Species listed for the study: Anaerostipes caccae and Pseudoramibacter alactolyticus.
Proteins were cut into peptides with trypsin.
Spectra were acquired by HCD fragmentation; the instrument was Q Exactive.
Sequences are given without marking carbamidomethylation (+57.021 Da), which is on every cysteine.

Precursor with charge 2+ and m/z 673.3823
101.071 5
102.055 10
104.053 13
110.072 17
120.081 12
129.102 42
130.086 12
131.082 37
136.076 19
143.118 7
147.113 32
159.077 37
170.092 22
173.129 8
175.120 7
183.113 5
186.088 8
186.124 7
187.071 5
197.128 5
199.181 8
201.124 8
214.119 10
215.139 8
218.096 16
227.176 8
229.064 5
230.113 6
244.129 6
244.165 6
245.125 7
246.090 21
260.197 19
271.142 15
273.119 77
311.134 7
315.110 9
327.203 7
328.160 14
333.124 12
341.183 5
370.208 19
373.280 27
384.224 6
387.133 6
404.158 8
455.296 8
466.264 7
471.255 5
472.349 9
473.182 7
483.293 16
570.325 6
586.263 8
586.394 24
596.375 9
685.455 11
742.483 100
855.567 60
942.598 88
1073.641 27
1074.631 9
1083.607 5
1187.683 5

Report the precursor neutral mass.
M = (m/z − 1.00728) × 2 = 1344.750 Da.

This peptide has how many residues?
Residues: 13.

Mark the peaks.
y1 +K 147.113
y2 +L 260.197
y3 +L 373.280
y4 +V 472.349
y5 +N 586.394
y6 +V 685.455
y7 +G 742.483
y8 +L 855.567
y9 +S 942.598
y10 +M 1073.641
y11 +N 1187.683
b2 +SA 159.077
b3 +N 273.119
b4 +M 404.158
y1-H2O 129.102
y1-NH3 130.086
b4-NH3 387.133
b5-H2O 473.182
b6-H2O 586.263
a2 131.082
a3 245.125
int. SL-CO 173.129
int. SL-H2O 183.113
int. AN 186.088
int. VN-CO 186.124
int. LL-CO 199.181
int. SL 201.124
int. VN 214.119
int. NM-CO 218.096
int. LL 227.176
int. NM 246.090
int. GVN 271.142
int. NMS-H2O 315.110
int. NVL 327.203
int. NMS 333.124
int. GVNV 370.208
int. LGVN 384.224
imm(M) 104.053

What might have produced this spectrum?
SANMSLGVNVLLK
Posterior probability: 99%

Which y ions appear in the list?
y1, y2, y3, y4, y5, y6, y7, y8, y9, y10 and y11.

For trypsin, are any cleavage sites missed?
No, none.

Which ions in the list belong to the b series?
b2, b3 and b4.

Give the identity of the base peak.
Peak m/z 742.483 -> y7: the last 7 residues (GVNVLLK), charge 1+.